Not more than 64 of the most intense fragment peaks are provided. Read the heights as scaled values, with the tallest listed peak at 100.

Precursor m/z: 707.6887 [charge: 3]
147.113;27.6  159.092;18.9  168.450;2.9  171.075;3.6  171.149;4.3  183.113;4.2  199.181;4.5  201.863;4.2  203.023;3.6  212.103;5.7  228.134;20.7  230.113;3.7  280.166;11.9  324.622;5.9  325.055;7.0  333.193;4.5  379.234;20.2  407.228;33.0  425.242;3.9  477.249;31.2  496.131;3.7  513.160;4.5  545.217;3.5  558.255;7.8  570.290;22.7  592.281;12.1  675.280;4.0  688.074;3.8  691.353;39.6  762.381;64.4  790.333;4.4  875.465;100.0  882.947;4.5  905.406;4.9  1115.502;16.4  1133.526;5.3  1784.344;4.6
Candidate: EPVVYGSGDQTILAVDC(+57.02)GLK
Certainty: 90%
Competing matches: none in contention
Modifications: carbamidomethylation on C17
Theoretical neutral mass: 2120.0460 Da
Precursor error: -0.8 ppm
Explained intensity: 69%
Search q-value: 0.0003
Protein match: Multifunctional protein pyr-1 (pyr-1, Q18990)
Position in protein: 170-189
Taxon: Caenorhabditis elegans
Fragment assignments:
y1: 147.113
internal QT-H2O: 212.103
internal QT: 230.113
b4-H2O: 407.228
b4: 425.242
y4: 477.249
b5-H2O: 570.290
y5: 592.281
y6: 691.353
y7: 762.381
y8: 875.465
b11-H2O: 1115.502
b11: 1133.526

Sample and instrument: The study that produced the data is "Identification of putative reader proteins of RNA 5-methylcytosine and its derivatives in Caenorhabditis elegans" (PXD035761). The material is from Caenorhabditis elegans. Experimental condition: material: whole worm lysate, RNA bait pulldown; time: gravid adult; medium: NGM plates with E. coli HB101. The protease used was trypsin. Run on Q Exactive. Charge deconvolution was applied to those fragments whose charge was readable.